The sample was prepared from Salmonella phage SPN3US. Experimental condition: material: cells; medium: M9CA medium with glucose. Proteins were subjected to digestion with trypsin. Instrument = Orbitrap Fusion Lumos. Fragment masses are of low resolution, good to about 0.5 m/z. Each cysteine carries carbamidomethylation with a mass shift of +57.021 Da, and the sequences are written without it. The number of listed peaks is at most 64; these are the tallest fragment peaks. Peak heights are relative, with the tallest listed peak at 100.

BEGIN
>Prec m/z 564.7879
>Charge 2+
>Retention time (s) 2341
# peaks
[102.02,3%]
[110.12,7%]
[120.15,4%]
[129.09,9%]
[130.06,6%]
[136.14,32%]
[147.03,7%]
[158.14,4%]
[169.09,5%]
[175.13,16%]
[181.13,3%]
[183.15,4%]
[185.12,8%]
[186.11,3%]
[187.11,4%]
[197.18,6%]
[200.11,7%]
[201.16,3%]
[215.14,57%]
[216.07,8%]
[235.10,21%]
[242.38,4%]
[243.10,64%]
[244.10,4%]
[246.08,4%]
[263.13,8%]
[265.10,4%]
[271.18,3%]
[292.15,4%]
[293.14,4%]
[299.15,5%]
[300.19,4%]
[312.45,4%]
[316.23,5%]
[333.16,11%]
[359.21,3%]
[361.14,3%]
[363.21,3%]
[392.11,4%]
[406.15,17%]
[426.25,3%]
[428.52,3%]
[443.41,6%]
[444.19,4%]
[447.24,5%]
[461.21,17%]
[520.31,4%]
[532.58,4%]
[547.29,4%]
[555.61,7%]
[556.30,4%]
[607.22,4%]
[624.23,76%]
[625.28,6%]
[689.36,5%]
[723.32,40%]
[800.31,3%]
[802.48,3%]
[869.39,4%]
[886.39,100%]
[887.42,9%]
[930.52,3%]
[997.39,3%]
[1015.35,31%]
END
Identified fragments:
175.13: y1
246.08: y2
333.16: y3
461.21: y4
624.23: y5
723.32: y6
886.39: y7
1015.35: y8
243.10: b2
406.15: b3
158.14: y1-NH3
607.22: y5-NH3
869.39: y7-NH3
997.39: y8-H2O
215.14: a2
136.14: immonium Y
625.28: y5 M+1
887.42: y7 M+1
First choice: IEYVYQSAR
Probability: 99%
Mods: none | Elemental formula: C51H77N13O16 | Share of listed intensity explained: 68% | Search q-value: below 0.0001 | Observed mass: 1127.561 Da | Residues whose order the peaks leave open: none